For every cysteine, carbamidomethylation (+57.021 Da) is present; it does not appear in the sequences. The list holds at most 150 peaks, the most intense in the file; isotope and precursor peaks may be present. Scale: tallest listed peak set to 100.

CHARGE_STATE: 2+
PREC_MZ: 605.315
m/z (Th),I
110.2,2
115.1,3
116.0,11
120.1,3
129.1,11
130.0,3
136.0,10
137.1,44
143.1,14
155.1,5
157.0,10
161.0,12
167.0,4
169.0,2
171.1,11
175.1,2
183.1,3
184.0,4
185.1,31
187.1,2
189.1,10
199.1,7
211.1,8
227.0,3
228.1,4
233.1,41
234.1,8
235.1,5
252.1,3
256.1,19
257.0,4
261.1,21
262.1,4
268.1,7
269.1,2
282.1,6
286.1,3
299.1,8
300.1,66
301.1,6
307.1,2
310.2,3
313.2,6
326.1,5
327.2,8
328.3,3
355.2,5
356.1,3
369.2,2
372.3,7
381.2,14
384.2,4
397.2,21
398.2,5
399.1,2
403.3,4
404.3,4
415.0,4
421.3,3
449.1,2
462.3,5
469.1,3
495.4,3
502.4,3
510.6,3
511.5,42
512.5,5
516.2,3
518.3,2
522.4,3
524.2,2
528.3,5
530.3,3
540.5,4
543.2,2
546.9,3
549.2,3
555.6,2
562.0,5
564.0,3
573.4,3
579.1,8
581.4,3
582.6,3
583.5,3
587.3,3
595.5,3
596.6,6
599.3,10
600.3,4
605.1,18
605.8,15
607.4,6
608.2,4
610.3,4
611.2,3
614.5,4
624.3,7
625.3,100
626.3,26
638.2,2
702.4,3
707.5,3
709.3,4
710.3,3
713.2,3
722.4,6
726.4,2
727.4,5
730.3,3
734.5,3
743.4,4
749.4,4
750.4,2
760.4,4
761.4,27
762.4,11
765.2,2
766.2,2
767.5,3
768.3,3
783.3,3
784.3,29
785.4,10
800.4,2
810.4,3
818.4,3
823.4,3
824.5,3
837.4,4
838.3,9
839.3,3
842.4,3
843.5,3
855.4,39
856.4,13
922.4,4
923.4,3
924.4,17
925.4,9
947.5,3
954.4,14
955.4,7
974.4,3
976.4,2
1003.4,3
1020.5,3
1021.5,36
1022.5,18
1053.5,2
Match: STPYK[+8.0142]PIDDR[+10.0083]
Probability: 0.99
Other candidates: nothing close
Mods: a heavy SILAC label on K5 and a heavy SILAC label on R10
Matched intensity: 40%
Cleavages seen: 7 of 9
Source protein: ATPase family gene 2 protein homolog A (AFG2A, Q8NB90)
Protein positions: 250-259
Observed mass: 1208.615 Da
Residues the ladder does not order: S1-T2, I7-D8
Ions assigned: 136.0 [Imm-Y] | 161.0 [a(2)] | 171.1 [b(2)-H2O] | 185.1 [y(1)] | 189.1 [b(2)] | 268.1 [b(3)-H2O] | 282.1 [y(2)-H2O] | 286.1 [b(3)] | 300.1 [y(2)] | 381.2 [y(6) 2+] | 397.2 [y(3)-H2O] | 449.1 [b(4)] | 511.5 [y(8) 2+] | 528.3 [y(4)] | 625.3 [y(5)] | 626.3 [y(5) isotope] | 743.4 [y(6)-H2O] | 761.4 [y(6)] | 762.4 [y(6) isotope] | 924.4 [y(7)] | 925.4 [y(7) isotope] | 1021.5 [y(8)] | 1022.5 [y(8) isotope]

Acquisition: In terms of species, the sample is from Homo sapiens. Instrument = Orbitrap Fusion. Fragment tolerance: 0.5 m/z.